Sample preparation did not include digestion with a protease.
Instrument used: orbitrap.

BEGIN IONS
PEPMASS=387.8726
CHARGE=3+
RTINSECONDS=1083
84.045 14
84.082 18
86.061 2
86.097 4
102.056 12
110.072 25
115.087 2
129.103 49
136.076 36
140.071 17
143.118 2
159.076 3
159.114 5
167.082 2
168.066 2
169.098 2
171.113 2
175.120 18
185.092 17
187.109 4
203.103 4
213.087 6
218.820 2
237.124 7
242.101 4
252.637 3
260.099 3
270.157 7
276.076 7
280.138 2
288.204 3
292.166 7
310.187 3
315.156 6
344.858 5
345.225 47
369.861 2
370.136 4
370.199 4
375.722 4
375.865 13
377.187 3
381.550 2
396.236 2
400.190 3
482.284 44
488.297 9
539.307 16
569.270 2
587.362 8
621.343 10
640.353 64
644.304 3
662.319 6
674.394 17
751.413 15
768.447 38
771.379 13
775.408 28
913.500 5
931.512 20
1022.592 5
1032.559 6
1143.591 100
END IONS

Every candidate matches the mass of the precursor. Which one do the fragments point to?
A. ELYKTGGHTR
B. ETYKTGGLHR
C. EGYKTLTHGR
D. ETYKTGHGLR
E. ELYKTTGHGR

Option D. A count of matched b and y ions gives 2 for A, 8 for B, 3 for C, 10 for D and 2 for E.

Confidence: secure
Peak assignments: 175.120 y1, 288.204 y2, 345.225 y3, 482.284 y4, 539.307 y5, 270.157 y5²⁺, 640.353 y6, 768.447 y7, 931.512 y8, 1032.559 y9, 344.858 y9³⁺, 375.722 y7-H2O²⁺, 913.500 y8-H2O, 213.087 b2-H2O, 662.319 b6-H2O, 400.190 b7-H2O²⁺, 102.056 a1, 203.103 a2, 143.118 internal-GL-CO, 159.076 internal-TG, 171.113 internal-GL, 292.166 internal-YK, 84.045 imm. E-H2O, 84.082 imm. K-NH3, 86.097 imm. L/I, 110.072 imm. H, 136.076 imm. Y